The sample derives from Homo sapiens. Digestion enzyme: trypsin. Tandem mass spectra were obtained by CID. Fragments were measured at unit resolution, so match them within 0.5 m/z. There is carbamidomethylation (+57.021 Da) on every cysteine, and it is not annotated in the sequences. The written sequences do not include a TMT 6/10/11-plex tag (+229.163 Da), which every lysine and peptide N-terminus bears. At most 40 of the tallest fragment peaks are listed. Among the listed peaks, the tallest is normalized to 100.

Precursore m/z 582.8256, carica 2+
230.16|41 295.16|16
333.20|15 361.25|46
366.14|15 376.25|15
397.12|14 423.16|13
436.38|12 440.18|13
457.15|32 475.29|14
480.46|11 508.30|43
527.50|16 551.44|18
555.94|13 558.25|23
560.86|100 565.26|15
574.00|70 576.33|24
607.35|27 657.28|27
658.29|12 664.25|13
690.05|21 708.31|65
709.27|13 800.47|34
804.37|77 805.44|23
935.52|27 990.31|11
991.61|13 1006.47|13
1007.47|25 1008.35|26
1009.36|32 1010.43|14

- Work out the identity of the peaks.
  y5+ (457.15), y6+ (558.25), y7+ (657.28), y8+ (804.37), b1+ (361.25), b2+ (508.30), b3+ (607.35), b4+ (708.31), b5+ (805.44), y5-NH3+ (440.18), a1+ (333.20), parent-H2O++ (574.00), y7+ 13C (658.29), b4+ 13C (709.27)

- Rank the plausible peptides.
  {"MFVTPGAGR": 0.99}